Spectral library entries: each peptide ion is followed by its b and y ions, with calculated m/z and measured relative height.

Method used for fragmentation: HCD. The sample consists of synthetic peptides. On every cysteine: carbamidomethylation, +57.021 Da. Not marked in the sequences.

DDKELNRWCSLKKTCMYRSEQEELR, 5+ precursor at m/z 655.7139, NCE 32
```text
175.12 | 36 <y(1)>;
231.06 | 15 <b(2)>;
288.20 | 65 <y(2)>;
359.16 | 5 <b(3)>;
417.25 | 13 <y(3)>;
436.22 | 4 <b(7)^2>;
488.20 | 15 <b(4)>;
523.76 | 3 <y(8)^2>;
546.29 | 8 <y(4)>;
558.62 | 14 <b(13)^3>;
577.27 | 26 <y(13)^3>;
592.30 | 10 <b(14)^3>;
601.28 | 5 <b(5)>;
605.30 | 26 <y(9)^2>;
609.27 | 7 <b(9)^2>;
619.97 | 7 <y(14)^3>;
670.82 | 36 <y(10)^2>;
674.35 | 12 <y(5)>;
686.68 | 7 <y(16)^3>;
715.33 | 9 <b(6)>;
740.02 | 12 <y(17)^3>;
750.83 | 56 <y(11)^2>;
773.38 | 7 <b(12)^2>;
801.36 | 100 <y(12)^2>;
802.05 | 6 <y(18)^3>;
803.39 | 5 <y(6)>;
837.43 | 7 <b(13)^2>;
865.40 | 41 <y(13)^2>;
871.43 | 5 <b(7)>;
890.42 | 7 <y(7)>;
929.45 | 9 <y(14)^2>
```

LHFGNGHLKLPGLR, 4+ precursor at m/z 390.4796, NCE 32
```text
175.12 | 31 <y(1)>;
221.64 | 43 <y(4)^2>;
251.15 | 53 <b(2)>;
288.20 | 9 <y(2)>;
335.52 | 3 <b(9)^3>;
345.22 | 55 <y(3)>;
382.19 | 4 <b(7)^2>;
398.22 | 9 <b(3)>;
442.28 | 100 <y(4)>;
502.77 | 4 <b(9)^2>;
555.36 | 16 <y(5)>;
581.35 | 13 <y(11)^2>;
626.30 | 14 <b(6)>;
683.46 | 19 <y(6)>;
763.36 | 4 <b(7)>;
796.54 | 10 <y(7)>
```

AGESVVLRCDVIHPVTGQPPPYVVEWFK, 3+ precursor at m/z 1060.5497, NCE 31
```text
147.11 | 16 <y(1)>;
294.18 | 24 <y(2)>;
480.26 | 26 <y(3)>;
582.81 | 8 <y(9)^2>;
631.33 | 20 <y(10)^2>;
708.37 | 8 <y(5)>;
718.87 | 39 <b(13)^2>;
767.40 | 8 <b(14)^2>;
816.93 | 10 <b(15)^2>;
959.99 | 91 <b(18)^2>;
1008.52 | 18 <b(19)^2>;
1067.56 | 18 <y(8)>;
1087.52 | 33 <b(10)>;
1164.61 | 30 <y(9)>;
1186.59 | 23 <b(11)>;
1187.10 | 10 <b(22)^2>;
1261.66 | 100 <y(10)>;
1299.67 | 69 <b(12)>;
1350.69 | 16 <b(25)^2>;
1436.73 | 66 <b(13)>;
1547.79 | 9 <y(13)>;
1743.91 | 7 <y(15)>
```

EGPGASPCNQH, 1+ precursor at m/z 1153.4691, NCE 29
```text
398.18 | 11 <y(3)>;
499.21 | 6 <b(6)>;
655.26 | 100 <y(5)>;
742.29 | 23 <y(6)>;
870.34 | 9 <b(9)>;
870.35 | 9 <y(8)>;
967.41 | 28 <y(9)>;
998.40 | 11 <b(10)>;
1024.43 | 10 <y(10)>
```

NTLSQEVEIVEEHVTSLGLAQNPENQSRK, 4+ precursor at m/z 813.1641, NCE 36
```text
147.11 | 10 <y(1)>;
216.10 | 98 <b(2)>;
329.18 | 19 <b(3)>;
390.25 | 8 <y(3)>;
416.21 | 10 <b(4)>;
429.73 | 27 <y(7)^2>;
486.75 | 5 <y(8)^2>;
518.30 | 4 <y(4)>;
550.78 | 4 <y(9)^2>;
586.29 | 9 <y(10)^2>;
632.35 | 19 <y(5)>;
671.35 | 3 <y(12)^2>;
761.39 | 4 <y(6)>;
771.41 | 3 <y(14)^2>;
821.93 | 5 <y(15)^2>;
858.44 | 100 <y(7)>;
871.46 | 4 <y(16)^2>;
939.99 | 9 <y(17)^2>;
972.49 | 38 <y(8)>;
1069.04 | 8 <y(19)^2>;
1100.54 | 22 <y(9)>;
1118.57 | 16 <y(20)^2>;
1171.58 | 20 <y(10)>;
1175.11 | 8 <y(21)^2>;
1239.63 | 13 <y(22)^2>;
1289.17 | 5 <y(23)^2>;
1341.69 | 19 <y(12)>;
1454.77 | 8 <y(13)>;
1541.80 | 9 <y(14)>;
1642.85 | 13 <y(15)>
```

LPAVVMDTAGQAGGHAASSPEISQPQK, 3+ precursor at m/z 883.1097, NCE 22
```text
147.11 | 2 <y(1)>;
211.14 | 19 <b(2)>;
282.18 | 25 <b(3)>;
372.22 | 32 <y(3)>;
381.25 | 54 <b(4)>;
480.32 | 44 <b(5)>;
500.28 | 3 <y(4)>;
587.31 | 8 <y(5)>;
611.36 | 15 <b(6)>;
690.35 | 7 <y(13)^2>;
703.35 | 17 <b(15)^2>;
718.86 | 4 <y(14)^2>;
726.39 | 9 <b(7)>;
738.87 | 19 <b(16)^2>;
747.37 | 13 <y(15)^2>;
774.39 | 24 <b(17)^2>;
782.89 | 12 <y(16)^2>;
817.90 | 9 <b(18)^2>;
827.43 | 4 <b(8)>;
846.92 | 3 <y(17)^2>;
861.42 | 13 <b(19)^2>;
875.43 | 35 <y(18)^2>;
898.47 | 5 <b(9)>;
910.95 | 19 <y(19)^2>;
926.49 | 25 <y(8)>;
961.47 | 27 <y(20)^2>;
974.47 | 4 <b(21)^2>;
1013.53 | 7 <y(9)>;
1018.99 | 43 <y(21)^2>;
1031.01 | 5 <b(22)^2>;
1074.52 | 3 <b(23)^2>;
1083.55 | 5 <b(11)>;
1084.51 | 78 <y(22)^2>;
1100.56 | 14 <y(10)>;
1134.04 | 100 <y(23)^2>;
1138.55 | 9 <b(24)^2>;
1154.59 | 4 <b(12)>;
1171.60 | 12 <y(11)>;
1183.57 | 23 <y(24)^2>;
1219.09 | 30 <y(25)^2>;
1242.63 | 9 <y(12)>;
1267.62 | 4 <y(26)^2>;
1268.63 | 4 <b(14)>
```

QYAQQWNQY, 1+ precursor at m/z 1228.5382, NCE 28
```text
292.13 | 41 <b(2)>;
310.14 | 33 <y(2)>;
363.17 | 73 <b(3)>;
424.18 | 19 <y(3)>;
491.22 | 100 <b(4)>;
610.26 | 41 <y(4)>;
619.28 | 70 <b(5)>;
738.32 | 33 <y(5)>;
805.36 | 56 <b(6)>;
866.38 | 20 <y(6)>;
919.41 | 47 <b(7)>;
937.42 | 11 <y(7)>;
1047.46 | 36 <b(8)>;
1100.48 | 5 <y(8)>
```